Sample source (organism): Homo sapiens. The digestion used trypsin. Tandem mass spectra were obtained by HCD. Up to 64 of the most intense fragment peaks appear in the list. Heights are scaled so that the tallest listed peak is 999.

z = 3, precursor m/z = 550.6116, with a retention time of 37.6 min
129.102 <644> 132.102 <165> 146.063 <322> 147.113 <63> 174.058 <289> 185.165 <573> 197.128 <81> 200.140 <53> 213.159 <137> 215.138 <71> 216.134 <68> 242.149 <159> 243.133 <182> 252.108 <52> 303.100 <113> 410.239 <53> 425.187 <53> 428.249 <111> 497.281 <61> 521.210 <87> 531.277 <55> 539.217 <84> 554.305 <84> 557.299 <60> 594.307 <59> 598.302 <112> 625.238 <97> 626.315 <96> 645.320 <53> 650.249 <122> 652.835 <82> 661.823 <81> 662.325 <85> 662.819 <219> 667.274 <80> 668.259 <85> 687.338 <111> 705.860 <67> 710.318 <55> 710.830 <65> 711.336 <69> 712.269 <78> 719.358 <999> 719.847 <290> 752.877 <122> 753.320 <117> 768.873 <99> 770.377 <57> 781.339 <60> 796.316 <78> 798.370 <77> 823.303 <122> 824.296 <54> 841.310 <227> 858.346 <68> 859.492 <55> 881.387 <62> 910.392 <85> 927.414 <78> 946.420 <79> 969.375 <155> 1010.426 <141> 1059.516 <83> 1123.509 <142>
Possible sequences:
#1 LVDAKLEQAQEMM[Oxidation]K (confidence 50%)
#2 LVDAKLEQAQEM[Oxidation]MK (confidence 45%)
Localization is not certain.
Assigned peaks under the best match: 129.102: y1-H2O+, 185.165: a2+, 1123.509: y9+, 1010.426: y8+, 213.159: b2+, 753.320: y6+, 768.873: y13++, 662.325: y11++ M+1, 1059.516: y9-CH4SO+, 661.823: y11++, 711.336: y12-NH3++ M+1, 710.830: y12-NH3++, 147.113: y1+, 881.387: y7+, 425.187: y3+